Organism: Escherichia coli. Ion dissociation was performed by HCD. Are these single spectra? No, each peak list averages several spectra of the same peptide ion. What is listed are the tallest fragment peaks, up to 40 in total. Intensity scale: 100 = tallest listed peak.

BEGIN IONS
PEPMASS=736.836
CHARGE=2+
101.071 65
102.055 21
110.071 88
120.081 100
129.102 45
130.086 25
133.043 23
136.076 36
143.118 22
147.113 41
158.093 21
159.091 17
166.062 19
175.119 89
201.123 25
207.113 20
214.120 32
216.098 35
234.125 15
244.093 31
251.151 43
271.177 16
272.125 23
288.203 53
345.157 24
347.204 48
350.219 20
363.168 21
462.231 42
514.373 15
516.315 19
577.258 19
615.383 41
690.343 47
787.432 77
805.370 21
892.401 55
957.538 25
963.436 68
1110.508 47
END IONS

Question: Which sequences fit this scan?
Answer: FSQFASDLDDATR [99%]

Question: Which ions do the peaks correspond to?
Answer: 101.071 (Q immonium), 120.081 (F immonium), 158.093 (y1-NH3), 175.119 (y1), 207.113 (a2), 216.098 (int. SQ), 345.157 (b3-H2O), 347.204 (y3), 363.168 (b3), 462.231 (y4), 577.258 (y5), 690.343 (y6), 805.370 (y7), 892.401 (y8), 963.436 (y9), 1110.508 (y10)

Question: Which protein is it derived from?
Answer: ATP synthase subunit alpha (atpA, P0ABB0), residues 406 to 418.

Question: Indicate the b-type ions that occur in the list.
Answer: b3.

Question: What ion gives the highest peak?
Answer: The signal at m/z 120.081 is annotated F immonium: the immonium ion of phenylalanine.